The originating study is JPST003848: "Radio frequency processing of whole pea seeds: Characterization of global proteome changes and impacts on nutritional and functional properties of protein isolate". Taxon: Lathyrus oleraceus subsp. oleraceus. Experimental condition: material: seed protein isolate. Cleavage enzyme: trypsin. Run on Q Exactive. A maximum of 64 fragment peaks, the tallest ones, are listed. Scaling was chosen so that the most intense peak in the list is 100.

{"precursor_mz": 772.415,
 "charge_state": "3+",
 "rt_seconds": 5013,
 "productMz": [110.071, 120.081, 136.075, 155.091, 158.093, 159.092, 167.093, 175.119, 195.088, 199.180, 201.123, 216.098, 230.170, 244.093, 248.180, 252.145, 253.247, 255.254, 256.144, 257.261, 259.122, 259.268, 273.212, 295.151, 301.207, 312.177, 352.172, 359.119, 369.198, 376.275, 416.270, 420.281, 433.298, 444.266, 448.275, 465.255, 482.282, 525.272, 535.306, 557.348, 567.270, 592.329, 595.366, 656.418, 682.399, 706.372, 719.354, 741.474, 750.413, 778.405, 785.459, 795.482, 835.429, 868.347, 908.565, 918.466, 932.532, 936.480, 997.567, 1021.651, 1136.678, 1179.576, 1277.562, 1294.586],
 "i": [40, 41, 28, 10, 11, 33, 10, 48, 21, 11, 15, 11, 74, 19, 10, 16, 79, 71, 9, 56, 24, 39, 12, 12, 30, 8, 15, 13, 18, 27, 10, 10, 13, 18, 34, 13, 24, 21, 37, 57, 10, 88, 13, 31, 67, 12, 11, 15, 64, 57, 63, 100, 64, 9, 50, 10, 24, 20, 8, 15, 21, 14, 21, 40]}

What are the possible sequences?
#1 [+229.1629]-AFSGWGTNEDLIISILGHR 99%

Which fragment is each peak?
* 110.071 = imm H
* 120.081 = imm F
* 158.093 = y1-NH3
* 159.092 = imm W
* 167.093 = internal-GH-CO
* 175.119 = y1
* 195.088 = internal-GH
* 201.123 = internal-IS
* 216.098 = internal-TN
* 230.170 = intact tag
* 244.093 = internal-NE
* 273.212 = a1
* 295.151 = y2-NH3
* 301.207 = b1
* 312.177 = y2
* 352.172 = y3-NH3
* 359.119 = internal-NED
* 369.198 = y3
* 420.281 = a2
* 448.275 = b2
* 465.255 = y4-NH3
* 482.282 = y4
* 535.306 = b3
* 592.329 = b4
* 595.366 = y5
* 682.399 = y6
* 750.413 = a5
* 778.405 = b5
* 795.482 = y7
* 835.429 = b6
* 908.565 = y8
* 918.466 = b7-H2O
* 936.480 = b7
* 1021.651 = y9
* 1136.678 = y10
* 1277.562 = b10-NH3
* 1294.586 = b10

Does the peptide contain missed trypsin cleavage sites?
No missed sites.

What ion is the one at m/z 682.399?
Identity of m/z 682.399: y6 - the last 6 residues (SILGHR), charge 1+.

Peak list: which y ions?
y1, y2, y3, y4, y5, y6, y7, y8, y9 and y10.

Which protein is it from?
Annexin (KIW84_022274, A0A9D4YC37, Pisum sativum), residues 23 to 41.